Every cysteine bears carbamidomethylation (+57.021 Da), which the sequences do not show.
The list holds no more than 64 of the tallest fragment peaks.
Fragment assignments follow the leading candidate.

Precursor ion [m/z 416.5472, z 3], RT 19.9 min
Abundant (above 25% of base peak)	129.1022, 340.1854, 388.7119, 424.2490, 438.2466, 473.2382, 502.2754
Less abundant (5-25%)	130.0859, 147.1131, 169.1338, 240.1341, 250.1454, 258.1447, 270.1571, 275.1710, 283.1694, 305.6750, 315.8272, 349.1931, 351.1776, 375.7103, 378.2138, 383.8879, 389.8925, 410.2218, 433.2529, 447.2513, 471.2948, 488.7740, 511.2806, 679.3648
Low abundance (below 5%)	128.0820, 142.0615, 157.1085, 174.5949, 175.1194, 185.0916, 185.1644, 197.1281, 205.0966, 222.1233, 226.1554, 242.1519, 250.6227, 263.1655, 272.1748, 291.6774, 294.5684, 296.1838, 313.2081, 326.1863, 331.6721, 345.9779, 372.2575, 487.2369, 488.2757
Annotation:
129.10	y1-H2O
130.09	y1-NH3
147.11	y1
157.11	b2 2+
169.13	internal PV-CO
197.13	internal PV
258.14	y2-NH3
270.16	b4 2+
275.17	y2
296.18	b2-NH3
305.68	b5 2+
313.21	b2
340.19	b6-H3PO4 2+
383.89	prec-H3PO4 3+
388.71	b7-H3PO4 2+
438.25	b8-H3PO4 2+
471.29	y4
487.24	b8 2+
502.28	b9-H3PO4 2+
679.36	b6-H3PO4
Rank 1: RRPEAS[Phospho]PVQK (firm)
Elemental formula: C49H87N18O18P; Mass error: +1.1 ppm; Backbone bonds with an ion: 6 of 9; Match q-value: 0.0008; Species: Homo sapiens; Residues whose order the peaks leave open: P3-E4, P7-V8

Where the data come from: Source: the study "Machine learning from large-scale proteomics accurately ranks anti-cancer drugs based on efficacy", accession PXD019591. Taxon: Homo sapiens. Sample conditions: material: cancer cell line. The protease used was trypsin. Data were collected on Q Exactive Plus.